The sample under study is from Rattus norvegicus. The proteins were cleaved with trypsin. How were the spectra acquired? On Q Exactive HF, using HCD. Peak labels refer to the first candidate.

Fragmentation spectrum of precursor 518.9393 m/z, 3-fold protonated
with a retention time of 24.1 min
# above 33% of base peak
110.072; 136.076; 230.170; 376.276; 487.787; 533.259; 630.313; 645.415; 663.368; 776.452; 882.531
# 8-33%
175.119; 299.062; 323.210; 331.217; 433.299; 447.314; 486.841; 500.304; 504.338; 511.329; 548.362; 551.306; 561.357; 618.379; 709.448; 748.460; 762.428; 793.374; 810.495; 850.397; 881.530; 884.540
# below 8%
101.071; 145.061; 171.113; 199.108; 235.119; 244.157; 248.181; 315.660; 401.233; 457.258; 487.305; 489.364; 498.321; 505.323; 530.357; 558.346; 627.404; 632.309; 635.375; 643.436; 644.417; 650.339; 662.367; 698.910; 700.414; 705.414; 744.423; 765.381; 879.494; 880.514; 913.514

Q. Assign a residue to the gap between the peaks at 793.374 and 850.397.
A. That is a gap of 57.023, so it matches glycine (G) (residue mass 57.021).

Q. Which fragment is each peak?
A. {"101.071": "Imm-Q", "136.076": "Imm-Y", "230.170": "tag ion", "244.157": "y2-NH3²⁺", "376.276": "y1", "487.305": "y2-NH3", "504.338": "y2", "533.259": "b3", "561.357": "y3", "618.379": "y4", "630.313": "b4", "705.414": "y5", "744.423": "y6-H2O", "762.428": "y6", "765.381": "a5", "793.374": "b5", "850.397": "b6"}

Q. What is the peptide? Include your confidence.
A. (tmt)-MGDPYGSGGQK(tmt) (secure, 99%)